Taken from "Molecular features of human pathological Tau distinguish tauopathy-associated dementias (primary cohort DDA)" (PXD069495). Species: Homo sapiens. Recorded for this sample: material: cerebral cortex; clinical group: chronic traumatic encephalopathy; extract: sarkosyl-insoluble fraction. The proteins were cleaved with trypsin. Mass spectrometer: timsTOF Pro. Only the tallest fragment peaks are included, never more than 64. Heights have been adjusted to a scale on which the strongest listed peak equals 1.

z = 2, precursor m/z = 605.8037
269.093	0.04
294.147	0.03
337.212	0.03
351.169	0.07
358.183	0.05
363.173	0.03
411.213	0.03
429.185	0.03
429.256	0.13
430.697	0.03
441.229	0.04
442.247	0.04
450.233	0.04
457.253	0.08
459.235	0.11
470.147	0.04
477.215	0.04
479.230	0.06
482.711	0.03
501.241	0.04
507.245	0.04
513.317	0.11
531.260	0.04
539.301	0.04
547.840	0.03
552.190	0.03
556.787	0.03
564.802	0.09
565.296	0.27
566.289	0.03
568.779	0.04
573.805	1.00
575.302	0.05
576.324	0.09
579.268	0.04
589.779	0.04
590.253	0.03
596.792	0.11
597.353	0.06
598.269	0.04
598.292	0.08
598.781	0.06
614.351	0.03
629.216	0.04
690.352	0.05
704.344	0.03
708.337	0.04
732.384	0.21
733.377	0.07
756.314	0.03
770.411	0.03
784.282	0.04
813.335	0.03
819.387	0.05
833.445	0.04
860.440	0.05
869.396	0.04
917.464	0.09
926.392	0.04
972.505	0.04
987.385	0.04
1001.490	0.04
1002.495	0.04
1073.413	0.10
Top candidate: RNSVFQQGM(+15.99)K
Probability: 99%
Modified residues: oxidation on M9; Molecular formula: C50H83N17O16S; Mass error: +0.3 ppm; Share of listed intensity explained: 46%; Bonds covered: 5 of 9; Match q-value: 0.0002; Order taken from the database: R1-S3, F5-Q6, M9-K10
Peak labels:
  573.805 precursor-CH4SO++
  732.384 b6
  429.256 a4
  459.235 b8++
  596.792 precursor-H2O++
  917.464 b8
  457.253 b4
  351.169 y3
  479.230 y4
  860.440 b7
  358.183 b3
  450.233 b8-H2O++
  294.147 y2
  590.253 y5-NH3